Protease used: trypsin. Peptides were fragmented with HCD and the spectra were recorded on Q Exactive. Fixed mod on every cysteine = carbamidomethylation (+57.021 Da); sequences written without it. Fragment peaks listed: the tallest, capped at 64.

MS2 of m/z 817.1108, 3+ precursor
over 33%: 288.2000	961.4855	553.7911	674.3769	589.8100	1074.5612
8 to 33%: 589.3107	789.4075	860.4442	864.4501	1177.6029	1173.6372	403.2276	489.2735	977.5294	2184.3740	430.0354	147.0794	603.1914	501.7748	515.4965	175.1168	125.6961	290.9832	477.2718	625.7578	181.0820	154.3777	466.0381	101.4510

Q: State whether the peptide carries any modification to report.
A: No, nothing to report.

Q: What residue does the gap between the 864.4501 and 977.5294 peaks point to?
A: gap=113.0793; residue=leucine or isoleucine (L/I); residue mass=113.0841

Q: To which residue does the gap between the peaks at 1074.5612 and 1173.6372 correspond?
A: The separation is 99.0760, consistent with valine (V) at residue mass 99.0684.

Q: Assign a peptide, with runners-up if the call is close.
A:
#1 QGLHIDSLLEAVVLTADASLDLR: 0.99

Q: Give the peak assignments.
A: 175.1168 y1 | 288.2000 y2 | 403.2276 y3 | 674.3769 y6 | 789.4075 y7 | 860.4442 y8 | 961.4855 y9 | 1074.5612 y10 | 1173.6372 y11 | 864.4501 b8 | 977.5294 b9 | 489.2735 b9++ | 553.7911 b10++ | 1177.6029 b11 | 589.3107 b11++

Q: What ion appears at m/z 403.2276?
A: Peak at m/z 403.2276, assigned y3: the last 3 residues (DLR), charge 1+.